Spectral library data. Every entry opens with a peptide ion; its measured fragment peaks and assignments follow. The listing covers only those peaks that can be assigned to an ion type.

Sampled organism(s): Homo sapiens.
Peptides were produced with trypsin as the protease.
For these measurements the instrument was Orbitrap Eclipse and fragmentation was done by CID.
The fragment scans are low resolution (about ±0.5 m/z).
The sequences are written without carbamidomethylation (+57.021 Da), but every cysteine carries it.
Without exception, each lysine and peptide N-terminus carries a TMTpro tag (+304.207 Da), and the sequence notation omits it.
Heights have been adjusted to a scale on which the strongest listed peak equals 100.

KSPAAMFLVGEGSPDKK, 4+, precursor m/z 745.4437
412.8 6 b2^2+
442.4 18 y2^2+
451.4 9 y1
532.5 10 b5^2+
548.3 28 y4^2+
597.8 15 b6^2+
620.4 23 y6^2+
671.6 46 b7^2+
684.9 9 y7^2+
713.5 71 y8^2+
727.9 38 b8^2+
763.1 21 y9^2+
777.6 43 b9^2+
806.2 19 b10^2+
819.7 16 y10^2+
870.6 15 b11^2+
883.8 5 y2
893.2 11 y11^2+
942.3 100 b13^2+
958.7 6 y12^2+
1048.7 10 b15^2+
1078.0 5 y15^2+
Match confidence: confident

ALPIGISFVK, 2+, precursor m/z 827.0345
376.2 34 b1
451.3 40 y1
489.3 60 b2
550.3 17 y2
697.6 18 y3
699.6 32 b4
756.5 13 b5
784.5 35 y4
818.2 13 parent-H2O^2+
869.7 22 b6
954.6 32 y6
1164.7 100 y8
1165.7 32 y8 isotope
1202.8 23 b9
1277.8 26 y9
Match confidence: confident

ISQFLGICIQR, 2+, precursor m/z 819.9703
390.2 35 a1
418.2 83 b1
419.3 28 b1 isotope
576.3 24 y4
633.4 35 b3
746.4 32 y6
762.6 89 b4-H2O
780.5 29 b4
859.5 51 y7
893.5 30 b5
950.6 22 b6
1006.4 31 y8
1063.6 28 b7
1134.5 23 y9
1221.6 100 y10
1222.6 32 y10 isotope
Match confidence: confident